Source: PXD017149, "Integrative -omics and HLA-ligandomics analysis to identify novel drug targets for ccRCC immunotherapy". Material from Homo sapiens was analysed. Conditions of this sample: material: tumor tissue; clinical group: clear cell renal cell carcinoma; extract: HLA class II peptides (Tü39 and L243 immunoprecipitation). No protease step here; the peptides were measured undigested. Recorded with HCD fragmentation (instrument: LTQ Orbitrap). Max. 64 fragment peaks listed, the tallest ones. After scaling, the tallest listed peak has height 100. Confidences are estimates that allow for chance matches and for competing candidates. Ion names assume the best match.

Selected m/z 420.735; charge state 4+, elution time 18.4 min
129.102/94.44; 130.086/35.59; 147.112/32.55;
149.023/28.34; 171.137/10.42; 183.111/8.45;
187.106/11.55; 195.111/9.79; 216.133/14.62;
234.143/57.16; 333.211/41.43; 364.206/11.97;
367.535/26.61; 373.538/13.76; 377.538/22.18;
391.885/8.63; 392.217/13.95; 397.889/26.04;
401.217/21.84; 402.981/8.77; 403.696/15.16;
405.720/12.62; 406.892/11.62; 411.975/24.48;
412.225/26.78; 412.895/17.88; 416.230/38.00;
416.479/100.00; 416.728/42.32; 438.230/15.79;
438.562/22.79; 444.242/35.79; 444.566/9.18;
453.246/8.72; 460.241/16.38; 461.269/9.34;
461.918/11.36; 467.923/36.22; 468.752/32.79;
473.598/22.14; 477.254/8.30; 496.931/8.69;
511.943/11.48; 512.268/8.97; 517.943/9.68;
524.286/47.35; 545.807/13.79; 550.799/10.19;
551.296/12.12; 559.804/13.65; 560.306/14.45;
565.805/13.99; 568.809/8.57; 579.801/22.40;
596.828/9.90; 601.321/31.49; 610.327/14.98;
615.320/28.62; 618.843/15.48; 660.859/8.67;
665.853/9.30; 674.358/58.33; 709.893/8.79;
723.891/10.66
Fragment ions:
y1 +K: 147.112
y2 +S: 234.143
y3 +V: 333.211
y4 +Q: 461.269
b6++: 403.696
b7++ +L: 460.241
b8++ +K: 524.286
b9++ +A: 559.804
b9+++: 373.538
b10++ +T: 610.327
b11++ +Q: 674.358
b12++ +V: 723.891
b13+++ +S: 511.943
y1-H2O: 129.102
y1-NH3: 130.086
y2-H2O: 216.133
y4-NH3: 444.242
b9-H2O++: 550.799
b9-NH3++: 551.296
b10-H2O++: 601.321
p-H2O++++: 416.230
p-NH3++++: 416.479
int. VS: 187.106
p-NH3++++ 13C: 416.728
b13+++ 13C: 512.268
b9++ 13C: 560.306
Possible identities:
* SNRYERLKATQVSK, 99%
Calculated mass: 1678.9115 Da
Matched intensity: 56%
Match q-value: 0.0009
Measured neutral mass: 1678.911 Da
Stretches of unproven order: S1-R6